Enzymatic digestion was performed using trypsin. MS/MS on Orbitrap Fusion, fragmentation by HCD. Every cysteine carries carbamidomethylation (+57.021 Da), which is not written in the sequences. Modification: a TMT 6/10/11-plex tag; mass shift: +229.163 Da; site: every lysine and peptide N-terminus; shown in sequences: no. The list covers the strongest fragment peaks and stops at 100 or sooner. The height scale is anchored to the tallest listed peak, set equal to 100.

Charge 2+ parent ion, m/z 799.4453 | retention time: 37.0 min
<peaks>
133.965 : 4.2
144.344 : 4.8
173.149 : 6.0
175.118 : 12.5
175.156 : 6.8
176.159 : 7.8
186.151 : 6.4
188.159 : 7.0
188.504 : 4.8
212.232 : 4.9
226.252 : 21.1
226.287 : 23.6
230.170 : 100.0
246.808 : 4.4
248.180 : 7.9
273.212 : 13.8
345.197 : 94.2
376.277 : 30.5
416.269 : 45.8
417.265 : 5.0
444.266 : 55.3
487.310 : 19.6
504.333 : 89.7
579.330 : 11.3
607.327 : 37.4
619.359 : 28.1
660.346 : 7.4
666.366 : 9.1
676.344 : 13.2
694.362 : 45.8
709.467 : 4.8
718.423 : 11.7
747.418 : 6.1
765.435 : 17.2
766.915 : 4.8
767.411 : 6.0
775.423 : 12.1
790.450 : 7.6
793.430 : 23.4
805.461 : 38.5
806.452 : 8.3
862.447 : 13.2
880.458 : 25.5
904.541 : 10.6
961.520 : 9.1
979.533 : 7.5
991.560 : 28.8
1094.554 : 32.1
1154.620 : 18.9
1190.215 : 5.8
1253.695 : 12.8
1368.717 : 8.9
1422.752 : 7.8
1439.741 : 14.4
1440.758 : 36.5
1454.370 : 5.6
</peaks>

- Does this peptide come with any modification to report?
  No, none to report.

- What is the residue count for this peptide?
  Residues: 10.

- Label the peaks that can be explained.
  376.277  y1+ +K
504.333  y2+ +Q
619.359  y3+ +D
718.423  y4+ +V
805.461  y5+ +S
904.541  y6+ +V
991.560  y7+ +S
1154.620  y8+ +Y
1253.695  y9+ +V
345.197  b1+ +D
444.266  b2+ +V
607.327  b3+ +Y
694.362  b4+ +S
793.430  b5+ +V
880.458  b6+ +S
979.533  b7+ +V
1094.554  b8+ +D
487.310  y2-NH3+
676.344  b4-H2O+
775.423  b5-H2O+
862.447  b6-H2O+
961.520  b7-H2O+
416.269  a2+
579.330  a3+
666.366  a4+
765.435  a5+
790.450  p-H2O++
230.170  intact tag

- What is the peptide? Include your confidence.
  DVYSVSVDQK (confident, 99%)

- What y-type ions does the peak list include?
  y1, y2, y3, y4, y5, y6, y7, y8 and y9.

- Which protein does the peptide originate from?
  Protein DPCD (DPCD, Q9BVM2), residues 114 to 123.

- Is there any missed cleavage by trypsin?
  There are none.